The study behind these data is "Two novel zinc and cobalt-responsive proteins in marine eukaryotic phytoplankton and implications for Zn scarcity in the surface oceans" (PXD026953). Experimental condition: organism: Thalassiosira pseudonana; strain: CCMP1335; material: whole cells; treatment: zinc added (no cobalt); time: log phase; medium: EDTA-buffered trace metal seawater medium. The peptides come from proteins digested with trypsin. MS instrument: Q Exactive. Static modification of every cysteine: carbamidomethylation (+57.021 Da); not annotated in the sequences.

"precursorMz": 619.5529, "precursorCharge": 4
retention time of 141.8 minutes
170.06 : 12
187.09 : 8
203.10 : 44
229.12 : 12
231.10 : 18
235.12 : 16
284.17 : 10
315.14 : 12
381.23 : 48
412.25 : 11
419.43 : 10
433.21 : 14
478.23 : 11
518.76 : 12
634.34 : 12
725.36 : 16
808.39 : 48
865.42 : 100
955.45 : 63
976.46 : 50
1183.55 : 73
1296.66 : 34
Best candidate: TEGRPLDADVELWQGPDNTPHK, probability 90%
Error: -0.0 ppm | Bonds covered: 8 of 21 | Precursor neutral mass: 2474.182 Da | Order not fixed by the main ion series: T1-E2, G3-D9, V10-E11, W13-Q14, P16-T19, H21-K22
Assigned peaks: 203.10 [a2] | 229.12 [internal LD] | 231.10 [b2] | 235.12 [internal PH] | 284.17 [y2] | 315.14 [internal WQ] | 381.23 [y3] | 433.21 [y8++] | 478.23 [b9++] | 518.76 [b10-H2O++] | 808.39 [y7] | 865.42 [y8] | 955.45 [b9] | 976.46 [y9-NH3] | 1183.55 [b11] | 1296.66 [b12]